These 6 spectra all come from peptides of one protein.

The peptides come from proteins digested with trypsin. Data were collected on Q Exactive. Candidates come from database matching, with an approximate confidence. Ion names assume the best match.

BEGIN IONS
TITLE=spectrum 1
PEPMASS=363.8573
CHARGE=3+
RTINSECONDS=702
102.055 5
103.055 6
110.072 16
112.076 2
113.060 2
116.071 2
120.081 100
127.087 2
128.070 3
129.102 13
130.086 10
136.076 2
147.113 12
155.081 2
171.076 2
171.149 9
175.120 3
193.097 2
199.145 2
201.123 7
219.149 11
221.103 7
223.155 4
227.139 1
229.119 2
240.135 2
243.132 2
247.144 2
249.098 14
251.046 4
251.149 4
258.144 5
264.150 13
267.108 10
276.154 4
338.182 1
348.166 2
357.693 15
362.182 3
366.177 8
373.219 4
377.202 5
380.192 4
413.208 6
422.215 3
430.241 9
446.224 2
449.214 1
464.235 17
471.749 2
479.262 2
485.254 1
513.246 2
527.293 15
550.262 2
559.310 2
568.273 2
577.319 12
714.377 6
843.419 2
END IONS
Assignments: [(102.055, "Imm-E"), (110.072, "Imm-H"), (120.081, "Imm-F"), (129.102, "y1-18"), (130.086, "y1-17"), (147.113, "y1"), (201.123, "int. IS"), (219.149, "a2"), (223.155, "int. HI-28"), (229.119, "int. VE"), (247.144, "b2"), (249.098, "int. EH-18"), (251.149, "int. HI"), (258.144, "y2-18"), (267.108, "int. EH"), (276.154, "y2"), (338.182, "int. HIS"), (348.166, "int. VEH-18"), (357.693, "y6^2"), (362.182, "int. EHI-18"), (366.177, "int. VEH"), (377.202, "y3"), (380.192, "int. EHI"), (413.208, "y7-18^2"), (422.215, "y7^2"), (446.224, "y4-18"), (464.235, "y4"), (471.749, "y8^2"), (479.262, "int. VEHI"), (513.246, "b4"), (559.310, "y5-18"), (577.319, "y5"), (714.377, "y6"), (843.419, "y7")]
Likeliest peptide: FVEHISTEK (confidence 0.99)

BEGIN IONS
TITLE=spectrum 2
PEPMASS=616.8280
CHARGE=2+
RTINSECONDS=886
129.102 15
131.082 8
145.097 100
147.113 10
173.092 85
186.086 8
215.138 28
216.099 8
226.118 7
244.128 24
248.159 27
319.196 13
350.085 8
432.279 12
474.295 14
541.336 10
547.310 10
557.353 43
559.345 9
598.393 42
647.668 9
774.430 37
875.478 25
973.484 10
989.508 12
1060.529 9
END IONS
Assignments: [(129.102, "y1-18"), (145.097, "a2"), (147.113, "y1"), (173.092, "b2"), (186.086, "int. AN"), (216.099, "int. NT"), (226.118, "b3-18"), (244.128, "b3"), (248.159, "y2"), (319.196, "y3"), (432.279, "y4"), (547.310, "y5"), (774.430, "y8"), (875.478, "y9"), (989.508, "y10")]
Likeliest peptide: TAANTGVADLATK (confidence 0.99)

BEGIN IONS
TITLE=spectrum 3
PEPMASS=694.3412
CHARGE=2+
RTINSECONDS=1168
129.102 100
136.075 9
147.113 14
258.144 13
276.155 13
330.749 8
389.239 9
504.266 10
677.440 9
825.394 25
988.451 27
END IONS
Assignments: [(129.102, "y1-18"), (136.075, "Imm-Y"), (147.113, "y1"), (258.144, "y2-18"), (276.155, "y2"), (389.239, "y3"), (504.266, "y4"), (825.394, "y7"), (988.451, "y8")]
Likeliest peptide: DGVKYTGYDIEK (confidence 0.99)

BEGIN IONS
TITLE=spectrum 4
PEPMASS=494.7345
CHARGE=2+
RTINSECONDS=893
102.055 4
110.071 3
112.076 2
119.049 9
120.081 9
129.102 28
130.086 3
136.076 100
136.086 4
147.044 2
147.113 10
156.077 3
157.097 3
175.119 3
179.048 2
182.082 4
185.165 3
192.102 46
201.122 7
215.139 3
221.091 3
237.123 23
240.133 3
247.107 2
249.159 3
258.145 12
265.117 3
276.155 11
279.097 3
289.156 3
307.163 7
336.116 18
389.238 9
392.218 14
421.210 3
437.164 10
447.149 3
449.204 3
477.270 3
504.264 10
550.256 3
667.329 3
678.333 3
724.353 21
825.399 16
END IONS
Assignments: [(102.055, "Imm-E"), (129.102, "y1-18"), (130.086, "y1-17"), (136.076, "Imm-Y"), (147.113, "y1"), (221.091, "int. GY"), (237.123, "a2"), (247.107, "b2-18"), (258.145, "y2-18"), (265.117, "b2"), (276.155, "y2"), (279.097, "int. YD"), (336.116, "int. GYD"), (389.238, "y3"), (437.164, "int. TGYD"), (449.204, "int. GYDI"), (504.264, "y4"), (667.329, "y5"), (724.353, "y6"), (825.399, "y7")]
Likeliest peptide: YTGYDIEK (confidence 0.99)

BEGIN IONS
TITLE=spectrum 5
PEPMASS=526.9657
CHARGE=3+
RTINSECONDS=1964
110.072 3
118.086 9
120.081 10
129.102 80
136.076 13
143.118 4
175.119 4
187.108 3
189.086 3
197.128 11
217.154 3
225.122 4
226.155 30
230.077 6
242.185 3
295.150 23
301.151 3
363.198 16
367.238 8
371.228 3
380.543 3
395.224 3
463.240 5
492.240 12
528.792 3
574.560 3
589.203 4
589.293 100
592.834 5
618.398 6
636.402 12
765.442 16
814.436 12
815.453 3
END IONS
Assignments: [(175.119, "y1"), (189.086, "int. ST"), (197.128, "a2"), (225.122, "b2"), (226.155, "int. PK"), (242.185, "int. LK"), (295.150, "y5^2"), (363.198, "y3"), (371.228, "int. KLE"), (395.224, "b4"), (463.240, "y8-18^2"), (492.240, "y4"), (528.792, "y9^2"), (589.293, "y5"), (592.834, "y10^2"), (618.398, "b6-18"), (636.402, "b6"), (765.442, "b7"), (814.436, "y7")]
Likeliest peptide: (pyro)-QLGLKLEPKPESTR (confidence 0.99)

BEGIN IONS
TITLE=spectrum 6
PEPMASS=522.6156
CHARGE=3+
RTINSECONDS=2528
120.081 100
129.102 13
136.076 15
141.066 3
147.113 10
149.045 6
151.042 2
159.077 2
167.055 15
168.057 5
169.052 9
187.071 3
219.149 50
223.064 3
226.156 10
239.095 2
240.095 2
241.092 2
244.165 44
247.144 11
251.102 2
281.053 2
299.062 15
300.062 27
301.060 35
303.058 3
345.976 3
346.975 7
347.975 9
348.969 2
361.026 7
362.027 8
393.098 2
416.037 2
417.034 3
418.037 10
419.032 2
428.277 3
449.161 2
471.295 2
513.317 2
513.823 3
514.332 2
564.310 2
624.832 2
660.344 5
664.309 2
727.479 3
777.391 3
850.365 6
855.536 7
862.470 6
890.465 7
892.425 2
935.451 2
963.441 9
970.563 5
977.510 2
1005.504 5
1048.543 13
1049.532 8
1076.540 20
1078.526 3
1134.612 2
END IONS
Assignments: [(120.081, "Imm-F"), (129.102, "y1-18"), (136.076, "Imm-Y"), (147.113, "y1"), (159.077, "int. AD-28"), (187.071, "int. AD"), (219.149, "a2"), (226.156, "y2-18"), (244.165, "y2"), (247.144, "b2"), (428.277, "y7^2"), (624.832, "y10^2"), (660.344, "y11^2"), (727.479, "y6"), (855.536, "y7"), (970.563, "y8")]
Likeliest peptide: FVADYDQTRLLPK (confidence 0.99)

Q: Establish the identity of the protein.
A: Uncharacterized protein (AFUB_097500, B0YE15, Aspergillus fumigatus).

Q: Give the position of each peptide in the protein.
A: FVEHISTEK (68-76), FVADYDQTRLLPK (110-122), QLGLKLEPKPESTR (180-193), DGVKYTGYDIEK (194-205), YTGYDIEK (198-205), TAANTGVADLATK (206-218).

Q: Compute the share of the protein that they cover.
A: Of the 262 residues in the protein, the peptides cover 61, or 23%.